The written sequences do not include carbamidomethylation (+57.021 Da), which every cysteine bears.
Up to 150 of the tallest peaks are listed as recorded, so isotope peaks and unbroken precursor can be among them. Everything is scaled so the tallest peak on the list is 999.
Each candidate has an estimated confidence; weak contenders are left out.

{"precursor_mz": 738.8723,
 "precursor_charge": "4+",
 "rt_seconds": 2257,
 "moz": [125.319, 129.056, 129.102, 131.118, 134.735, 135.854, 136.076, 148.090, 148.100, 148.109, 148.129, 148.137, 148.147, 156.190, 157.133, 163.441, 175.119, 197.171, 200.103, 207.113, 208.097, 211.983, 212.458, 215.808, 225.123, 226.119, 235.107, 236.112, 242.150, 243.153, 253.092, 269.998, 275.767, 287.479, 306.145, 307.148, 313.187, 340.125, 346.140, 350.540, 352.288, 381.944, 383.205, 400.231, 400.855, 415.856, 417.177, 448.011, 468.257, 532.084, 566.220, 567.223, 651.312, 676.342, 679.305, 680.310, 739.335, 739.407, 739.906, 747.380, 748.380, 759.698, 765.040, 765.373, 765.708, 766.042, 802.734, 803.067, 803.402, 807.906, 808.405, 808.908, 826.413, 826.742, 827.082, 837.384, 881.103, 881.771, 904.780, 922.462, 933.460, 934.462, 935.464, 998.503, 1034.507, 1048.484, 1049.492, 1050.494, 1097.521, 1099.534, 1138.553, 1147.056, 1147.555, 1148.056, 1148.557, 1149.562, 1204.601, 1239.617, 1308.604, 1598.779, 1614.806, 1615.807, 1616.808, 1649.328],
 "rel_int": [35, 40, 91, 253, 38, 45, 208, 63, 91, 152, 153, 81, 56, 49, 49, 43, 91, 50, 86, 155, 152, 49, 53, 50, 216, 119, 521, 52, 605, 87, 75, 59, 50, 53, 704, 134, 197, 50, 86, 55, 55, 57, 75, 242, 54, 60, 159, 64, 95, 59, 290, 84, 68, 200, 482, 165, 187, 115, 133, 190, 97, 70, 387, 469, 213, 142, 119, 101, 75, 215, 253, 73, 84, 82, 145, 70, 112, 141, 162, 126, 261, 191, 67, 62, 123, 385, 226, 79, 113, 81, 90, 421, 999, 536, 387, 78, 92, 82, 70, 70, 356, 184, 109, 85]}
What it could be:
1) LQAYALPESHDIPQNKVDWAFEPQR (high)
Theoretical neutral mass: 2951.4566 Da; Protein's organism: Escherichia coli; Order not fixed by the main ion series: L1-Q2, P7-I12, P13-K16, F21-E22, P23-Q24
Annotated peaks:
- 175.119: y1
- 400.231: y3
- 676.342: y5
- 747.380: y6
- 933.460: y7
- 1048.484: y8
- 1147.555: y9
- 1614.806: y13
- 807.906: y13^2
- 1147.056: y19^2
- 765.040: y19^3
- 802.734: y20^3
- 826.413: y21^3
- 242.150: b2
- 313.187: b3
- 383.205: y3-NH3
- 225.123: b2-NH3
- 200.103: QA internal
- 207.113: AY-CO internal
- 226.119: PQ internal
- 235.107: AY internal
- 253.092: HD internal
- 306.145: AYA internal
- 340.125: SHD internal
- 468.257: PQNK internal
- 566.220: PESHD internal
- 679.305: PESHDI internal
- 136.076: imm. Y
- 236.112: AY internal 13C
- 243.153: b2 13C
- 307.148: AYA internal 13C
- 567.223: PESHD internal 13C
- 680.310: PESHDI internal 13C
- 748.380: y6 13C
- 765.373: y19^3 13C
- 765.708: y19^3 13C2
- 766.042: y19^3 13C3
- 803.067: y20^3 13C
- 803.402: y20^3 13C2
- 808.405: y13^2 13C
- 808.908: y13^2 13C2
- 826.742: y21^3 13C
- 827.082: y21^3 13C2
- 934.462: y7 13C
- 935.464: y7 13C2
- 1049.492: y8 13C
- 1050.494: y8 13C2
- 1148.557: y9 13C
- 1149.562: y9 13C2
- 1615.807: y13 13C
- 1616.808: y13 13C2

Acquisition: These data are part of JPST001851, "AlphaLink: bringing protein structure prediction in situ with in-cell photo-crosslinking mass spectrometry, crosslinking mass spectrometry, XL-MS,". Taxonomy: Escherichia coli. The sample: run type: fraction series; strain: K12; material: cells; treatment: photo-leucine labelling and in-cell UV crosslinking; dose: 0.75 mM photo-leucine; time: 22 h growth; medium: M9 minimal medium with 0.2% glucose; extract: membrane fraction, crosslinked peptides enriched by SCX and SEC; fraction: SCX18_SEC6. The protease used was trypsin. Data were collected on Orbitrap Fusion Lumos.